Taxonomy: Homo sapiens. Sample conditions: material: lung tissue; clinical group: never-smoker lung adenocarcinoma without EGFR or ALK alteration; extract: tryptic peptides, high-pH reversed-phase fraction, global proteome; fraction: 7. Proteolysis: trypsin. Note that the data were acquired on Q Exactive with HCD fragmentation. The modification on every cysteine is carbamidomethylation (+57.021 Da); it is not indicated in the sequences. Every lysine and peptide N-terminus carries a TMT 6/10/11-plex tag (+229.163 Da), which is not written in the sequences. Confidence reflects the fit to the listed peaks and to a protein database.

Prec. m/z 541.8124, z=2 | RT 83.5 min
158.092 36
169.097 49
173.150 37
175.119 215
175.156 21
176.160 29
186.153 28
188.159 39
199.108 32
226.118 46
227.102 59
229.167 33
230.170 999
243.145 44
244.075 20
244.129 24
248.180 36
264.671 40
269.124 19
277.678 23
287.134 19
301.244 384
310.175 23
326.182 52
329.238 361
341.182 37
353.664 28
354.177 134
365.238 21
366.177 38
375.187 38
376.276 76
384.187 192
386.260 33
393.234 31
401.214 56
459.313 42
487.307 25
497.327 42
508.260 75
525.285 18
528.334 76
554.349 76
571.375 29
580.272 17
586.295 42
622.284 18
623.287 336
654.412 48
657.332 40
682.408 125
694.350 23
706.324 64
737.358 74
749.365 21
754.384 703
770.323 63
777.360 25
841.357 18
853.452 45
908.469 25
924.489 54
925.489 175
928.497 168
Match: VPAGQPER, 0.99
PTMs: only the fixed ones | Elemental formula: C44[13C]4H80N13[15N]O14 | Theoretical neutral mass: 1081.6083 Da | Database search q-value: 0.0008 | Source protein: Ubiquitin-like modifier-activating enzyme 7 (UBA7, P41226) | Protein's organism: Homo sapiens | Residues the ladder does not order: P6-E7
Annotated peaks:
175.119,y1
401.214,y3
586.295,y5
657.332,y6
754.384,y7
329.238,b1
497.327,b3
554.349,b4
682.408,b5
158.092,y1-NH3
287.134,y2-NH3
384.187,y3-NH3
737.358,y7-NH3
301.244,a1
654.412,a5
169.097,internal PA
199.108,internal PE-CO
226.118,internal QP
227.102,internal PE
354.177,internal PAGQ
580.272,internal PAGQPE
230.170,tag ion